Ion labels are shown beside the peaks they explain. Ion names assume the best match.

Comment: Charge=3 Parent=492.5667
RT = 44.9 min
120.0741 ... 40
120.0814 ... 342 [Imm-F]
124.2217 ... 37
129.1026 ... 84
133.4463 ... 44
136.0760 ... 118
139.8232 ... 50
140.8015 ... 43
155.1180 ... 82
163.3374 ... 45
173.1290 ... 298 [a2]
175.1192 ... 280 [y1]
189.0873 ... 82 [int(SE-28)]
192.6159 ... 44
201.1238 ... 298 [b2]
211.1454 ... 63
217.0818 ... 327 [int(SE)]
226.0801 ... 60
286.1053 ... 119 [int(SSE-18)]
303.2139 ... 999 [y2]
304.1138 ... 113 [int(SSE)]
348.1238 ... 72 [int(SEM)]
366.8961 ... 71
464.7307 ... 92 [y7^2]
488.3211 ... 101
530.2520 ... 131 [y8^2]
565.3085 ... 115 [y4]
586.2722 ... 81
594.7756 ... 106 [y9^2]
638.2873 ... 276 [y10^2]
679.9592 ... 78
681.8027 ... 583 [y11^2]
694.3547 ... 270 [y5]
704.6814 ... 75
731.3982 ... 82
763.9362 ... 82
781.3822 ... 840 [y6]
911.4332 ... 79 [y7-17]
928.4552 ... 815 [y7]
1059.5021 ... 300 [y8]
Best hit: LSSEMFSEFDKR, 99%
Chemical formula: C64H98N16O22S | Intensity explained: 84% | Protein match: Prolactin (PRL, P01236) | Measured neutral mass: 1474.678 Da | Order not shown by the fragments: F9-D10

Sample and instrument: The biological source of the sample is Homo sapiens. Acquired with HCD fragmentation.